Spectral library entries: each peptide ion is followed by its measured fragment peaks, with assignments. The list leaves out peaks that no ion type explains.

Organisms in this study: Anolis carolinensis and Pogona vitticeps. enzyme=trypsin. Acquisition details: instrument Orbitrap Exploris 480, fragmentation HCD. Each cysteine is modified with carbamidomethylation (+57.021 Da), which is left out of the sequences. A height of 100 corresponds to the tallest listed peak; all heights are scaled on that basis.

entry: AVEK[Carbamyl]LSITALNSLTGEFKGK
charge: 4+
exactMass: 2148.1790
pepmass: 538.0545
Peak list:
(129.1028 23) [y(1)-H2O+]
(143.1184 72) [a(2)+]
(145.0976 26) [int. TA-CO]
(157.1344 17) [int. AL-CO]
(171.1135 34) [b(2)+]
(173.0929 30) [int. TA]
(173.1291 24) [int. LS-CO]
(174.0888 6) [int. NS-CO]
(185.1295 10) [int. AL]
(201.1239 12) [int. LS]
(202.0831 13) [int. NS]
(204.1350 21) [y(2)+]
(228.1354 13) [int. LN]
(268.1660 8) [int. ITA-H2O]
(276.1712 10) [int. FK]
(283.1411 12) [int. EK[Carbamyl]-H2O]
(286.1763 7) [int. ITA]
(297.1562 9) [int. LNS-H2O]
(300.1574 6) [b(3)+]
(301.1524 10) [int. EK[Carbamyl]]
(315.1681 10) [int. LNS]
(327.1842 6) [b(6)-H2O++]
(332.2308 12) [y(3)+]
(383.7120 8) [y(7)++]
(396.2237 6) [int. EK[Carbamyl]L-H2O]
(400.2207 7) [int. VEK[Carbamyl]]
(414.2354 6) [int. EK[Carbamyl]L]
(435.1881 6) [int. TGEF]
(454.2289 9) [b(4)-NH3+]
(471.2568 18) [b(4)+]
(474.7628 6) [y(9)-H2O++]
(479.2984 15) [y(4)+]
(483.7686 12) [y(9)++]
(531.7860 8) [y(10)-H2O++]
(532.2772 11) [y(10)-NH3++]
(540.7910 28) [y(10)++]
(567.3225 8) [b(5)-NH3+]
(584.3467 12) [b(5)+]
(588.3254 7) [y(11)-H2O++]
(588.8228 9) [y(11)-NH3++]
(597.3311 33) [y(11)++]
(608.3433 7) [y(5)+]
(632.8499 25) [y(12)++]
(653.3608 18) [b(6)-H2O+]
(654.3533 16) [b(6)-NH3+]
(665.3631 49) [y(6)+]
(671.3750 14) [b(6)+]
(674.3713 7) [y(13)-H2O++]
(674.8659 8) [y(13)-NH3++]
(683.3738 42) [y(13)++]
(766.4124 100) [y(7)+]
(879.4991 26) [y(8)+]
(966.5301 37) [y(9)+]
(1063.5527 7) [y(10)-NH3+]
(1080.5752 38) [y(10)+]
(1193.6523 8) [y(11)+]
$$$$
Match confidence: 90%

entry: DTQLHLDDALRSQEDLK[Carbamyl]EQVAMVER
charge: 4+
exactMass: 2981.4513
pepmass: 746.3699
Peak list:
(110.0714 13) [immonium H]
(175.1197 14) [y(1)+]
(240.0989 9) [int. QE-H2O]
(258.1087 7) [int. QE]
(304.1635 8) [y(2)+]
(345.1416 7) [b(3)+]
(403.2310 15) [y(3)+]
(534.2725 34) [y(4)+]
(595.2867 9) [b(5)+]
(605.3101 100) [y(5)+]
(704.3774 46) [y(6)+]
(708.3737 9) [b(6)+]
(736.3737 8) [y(12)-H2O++]
(793.4016 6) [b(20)+++]
(811.8990 7) [b(14)++]
(812.4022 9) [b(14)++ isotope]
(815.4086 9) [y(7)-NH3+]
(832.4370 32) [y(7)+]
(860.8989 8) [b(15)-NH3++]
(869.4117 82) [b(15)++]
(917.4522 5) [b(16)-NH3++]
(925.9525 66) [b(16)++]
(938.4343 9) [b(8)+]
(944.4597 6) [y(8)-NH3+]
(961.4839 32) [y(8)+]
(1002.9818 27) [b(17)-NH3++]
(1011.4915 10) [b(17)++]
(1067.5157 18) [b(18)-NH3++]
(1076.0330 6) [b(18)++]
(1076.5376 15) [b(18)++ isotope]
(1131.5383 9) [b(19)-NH3++]
(1132.5685 5) [y(9)+]
$$$$
Match confidence: 90%